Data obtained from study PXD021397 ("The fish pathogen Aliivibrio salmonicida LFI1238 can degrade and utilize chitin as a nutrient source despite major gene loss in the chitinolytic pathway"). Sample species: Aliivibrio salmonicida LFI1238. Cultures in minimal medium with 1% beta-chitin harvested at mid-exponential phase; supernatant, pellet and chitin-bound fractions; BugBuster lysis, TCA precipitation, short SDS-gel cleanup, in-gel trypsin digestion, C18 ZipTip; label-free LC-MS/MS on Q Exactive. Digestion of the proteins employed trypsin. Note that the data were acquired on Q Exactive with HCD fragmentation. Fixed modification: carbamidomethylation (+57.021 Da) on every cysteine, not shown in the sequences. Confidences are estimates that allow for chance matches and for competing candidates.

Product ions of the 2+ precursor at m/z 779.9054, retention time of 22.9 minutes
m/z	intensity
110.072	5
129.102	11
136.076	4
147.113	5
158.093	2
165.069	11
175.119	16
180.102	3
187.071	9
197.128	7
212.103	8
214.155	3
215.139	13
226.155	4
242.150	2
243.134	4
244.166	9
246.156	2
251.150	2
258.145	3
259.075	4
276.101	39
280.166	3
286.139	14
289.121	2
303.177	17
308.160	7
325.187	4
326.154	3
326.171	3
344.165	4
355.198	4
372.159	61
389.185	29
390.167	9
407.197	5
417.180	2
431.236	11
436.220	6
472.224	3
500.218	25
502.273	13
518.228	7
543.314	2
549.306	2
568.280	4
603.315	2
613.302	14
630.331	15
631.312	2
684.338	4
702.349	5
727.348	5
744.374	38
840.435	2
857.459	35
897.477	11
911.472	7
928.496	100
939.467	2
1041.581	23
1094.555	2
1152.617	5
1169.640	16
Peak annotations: 158.093 = y1-NH3; 175.119 = y1; 214.155 = internal QI-CO; 215.139 = a2; 242.150 = internal QI; 243.134 = b2; 246.156 = y2; 276.101 = internal M(+15.99)Q; 303.177 = y3; 326.171 = b3-CH4SO; 372.159 = b3-H2O; 389.185 = internal IM(+15.99)Q; 390.167 = b3; 431.236 = y4; 500.218 = b4-H2O; 502.273 = y5; 518.228 = b4; 603.315 = a5; 613.302 = b5-H2O; 630.331 = y6; 631.312 = b5; 684.338 = b6-H2O; 702.349 = b6; 727.348 = y7-NH3; 744.374 = y7; 840.435 = y8-NH3; 857.459 = y8; 911.472 = b8-H2O; 928.496 = y9; 1041.581 = y10; 1152.617 = y11-NH3; 1169.640 = y11
Rank 1: EIM(+15.99)QIALNQAQGAR
How sure: 99%
Mods: oxidation on M3
Elemental formula: C64H111N21O22S
Calculated monoisotopic mass: 1557.7933 Da
Share of listed intensity explained: 76%
Bonds covered: 12 of 13
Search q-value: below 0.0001
Protein match: Polyribonucleotide nucleotidyltransferase (pnp, B6ENE6)
Measured neutral mass: 1557.796 Da
Order not shown by the fragments: E1-I2